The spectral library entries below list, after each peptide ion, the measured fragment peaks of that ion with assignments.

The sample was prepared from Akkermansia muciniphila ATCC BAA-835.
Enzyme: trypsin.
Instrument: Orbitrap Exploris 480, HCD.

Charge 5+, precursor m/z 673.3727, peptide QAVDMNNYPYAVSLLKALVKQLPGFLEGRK
• 104.053|5 <immonium M>
• 129.102|10 <y1-H2O>
• 136.076|100 <immonium Y>
• 200.103|3 <b2>
• 229.093|3 <int NN>
• 233.128|18 <int YP-CO>
• 250.118|5
• 261.123|14 <int YP>
• 299.171|3 <b3>
• 332.161|16 <int PYA>
• 360.235|4 <y3>
• 370.244|3 <int KQL>
• 378.163|4
• 387.167|5
• 396.188|6 <b4-H2O>
• 397.172|7 <b4-NH3>
• 403.237|4
• 414.198|8 <b4>
• 431.230|7 <int PYAV>
• 446.181|5
• 452.258|19 <y8++>
• 489.278|4 <y4>
• 508.799|4 <y9++>
• 545.238|5 <b5>
• 602.359|5 <y5>
• 607.618|15
• 607.869|21
• 636.876|5 <y11++>
• 641.268|4 <b6-H2O>
• 642.262|4 <b6-NH3>
• 659.282|9 <b6>
• 666.419|6 <y18+++>
• 699.439|4 <y19+++>
• 699.771|8 <y19+++ isotope>
• 706.434|7
• 723.116|10 <y20+++>
• 723.450|15 <y20+++ isotope>
• 739.276|4
• 749.451|3
• 755.314|12 <b7-H2O>
• 756.301|21 <b7-NH3>
• 757.295|5
• 762.980|14
• 773.324|27 <b7>
• 777.472|13 <y21+++>
• 804.141|4
• 806.450|6 <y7>
• 809.826|70 <y22+++>
• 842.521|8 <y15++>
• 864.180|5 <y23+++>
• 899.062|5 <y16++>
• 903.506|59 <y8>
• 919.358|6 <b8-NH3>
• 955.601|4 <y17++>
• 999.119|15 <y18++>
• 1016.586|9 <y9>
• 1048.655|9 <y19++>
• 1084.176|15 <y20++>
• 1094.736|5
• 1144.648|7 <y10>
• 1145.637|4
• 1155.714|5
• 1165.700|8 <y21++>
• 1273.737|3
Match probability: 99%